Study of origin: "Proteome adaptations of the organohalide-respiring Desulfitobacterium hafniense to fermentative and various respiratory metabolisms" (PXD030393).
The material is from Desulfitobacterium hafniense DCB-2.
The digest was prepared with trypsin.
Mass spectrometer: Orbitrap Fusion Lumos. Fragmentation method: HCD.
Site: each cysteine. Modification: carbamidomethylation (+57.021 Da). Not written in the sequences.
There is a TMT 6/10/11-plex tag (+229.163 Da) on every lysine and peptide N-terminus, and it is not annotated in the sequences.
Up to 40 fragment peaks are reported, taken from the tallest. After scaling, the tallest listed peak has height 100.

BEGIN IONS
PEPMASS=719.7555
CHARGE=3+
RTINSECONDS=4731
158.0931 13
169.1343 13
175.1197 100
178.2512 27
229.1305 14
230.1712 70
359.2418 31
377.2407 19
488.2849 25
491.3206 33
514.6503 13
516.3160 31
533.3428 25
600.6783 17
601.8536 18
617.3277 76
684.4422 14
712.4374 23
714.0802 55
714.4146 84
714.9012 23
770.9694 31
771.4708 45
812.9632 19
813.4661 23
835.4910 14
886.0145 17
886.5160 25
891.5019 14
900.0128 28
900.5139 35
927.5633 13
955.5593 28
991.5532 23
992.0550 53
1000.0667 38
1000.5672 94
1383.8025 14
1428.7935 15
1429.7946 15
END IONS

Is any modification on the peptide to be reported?
No, none.

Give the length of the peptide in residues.
14 residues.

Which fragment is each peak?
175.1197: y1, 359.2418: y3, 488.2849: y4, 617.3277: y5, 601.8536: y8^2, 1428.7935: y10, 714.9012: y10^2, 812.9632: y12^2, 377.2407: b1, 533.3428: b2, 955.5593: b6, 770.9694: b9^2, 835.4910: b10^2, 900.0128: b11^2, 158.0931: y1-17, 229.1305: y2-17, 516.3160: b2-17, 712.4374: b4-17, 891.5019: b11-17^2, 927.5633: a6, 714.0802: prec-17^3, 230.1712: cleaved tag, 714.4146: prec-17^3+i, 771.4708: b9^2+i, 813.4661: y12^2+i, 900.5139: b11^2+i, 1429.7946: y10+i

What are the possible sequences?
FRPVPEIKDEELAR (0.99)

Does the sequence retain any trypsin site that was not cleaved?
1 missed, following K8.

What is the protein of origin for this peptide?
Alkaline-shock protein (Dhaf_3506, B8FQ63), residues 117 to 130.